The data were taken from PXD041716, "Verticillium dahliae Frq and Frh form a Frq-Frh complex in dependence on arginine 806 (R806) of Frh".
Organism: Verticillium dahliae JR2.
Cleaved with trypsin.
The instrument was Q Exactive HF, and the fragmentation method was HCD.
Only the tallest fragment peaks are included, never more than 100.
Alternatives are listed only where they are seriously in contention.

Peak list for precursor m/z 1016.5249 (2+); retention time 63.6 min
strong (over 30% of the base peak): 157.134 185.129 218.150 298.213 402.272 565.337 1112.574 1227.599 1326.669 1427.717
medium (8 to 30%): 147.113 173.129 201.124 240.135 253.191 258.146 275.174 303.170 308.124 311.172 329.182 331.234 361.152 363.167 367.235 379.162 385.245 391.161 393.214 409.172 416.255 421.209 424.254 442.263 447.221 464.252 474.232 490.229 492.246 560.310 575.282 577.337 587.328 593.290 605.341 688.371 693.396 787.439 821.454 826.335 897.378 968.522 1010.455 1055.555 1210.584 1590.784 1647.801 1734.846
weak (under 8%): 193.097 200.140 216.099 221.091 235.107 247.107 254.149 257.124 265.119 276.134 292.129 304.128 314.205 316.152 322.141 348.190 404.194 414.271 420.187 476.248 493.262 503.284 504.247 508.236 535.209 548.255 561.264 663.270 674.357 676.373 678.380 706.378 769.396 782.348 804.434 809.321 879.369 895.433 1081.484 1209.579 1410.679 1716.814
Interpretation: ALLSGYTVDGSFQQYAIAK
Match probability: 0.99
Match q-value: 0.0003
Organism: Verticillium dahliae
Residues the ladder does not order: A1-L2
What each peak is:
- y1, 147.113
- a2, 157.134
- b2, 185.129
- GY-CO internal, 193.097
- y2-H2O, 200.140
- y2-NH3, 201.124
- y2, 218.150
- GY internal, 221.091
- SF internal, 235.107
- LSG-H2O internal, 240.135
- YT-H2O internal, 247.107
- QQ internal, 257.124
- LSG internal, 258.146
- YT internal, 265.119
- FQ internal, 276.134
- QY internal, 292.129
- b3, 298.213
- GYT-H2O internal, 304.128
- SGY internal, 308.124
- y3-NH3, 314.205
- TVD internal, 316.152
- GYT internal, 322.141
- y3, 331.234
- YAI internal, 348.190
- SFQ internal, 363.167
- b4-H2O, 367.235
- b4, 385.245
- y4, 402.272
- FQQ internal, 404.194
- SGYT internal, 409.172
- a5, 414.271
- QQY internal, 420.187
- LSGY internal, 421.209
- b5-H2O, 424.254
- b5, 442.263
- QYAI internal, 476.248
- y5, 565.337
- y6-NH3, 676.373
- a7, 678.380
- b7-H2O, 688.371
- y6, 693.396
- b7, 706.378
- b8-H2O, 787.439
- y7, 821.454
- y8, 968.522
- y9, 1055.555
- y10, 1112.574
- y11-NH3, 1210.584
- y11, 1227.599
- y12, 1326.669
- y13-NH3, 1410.679
- y13, 1427.717
- y14, 1590.784
- y15, 1647.801
- y16-H2O, 1716.814
- y16, 1734.846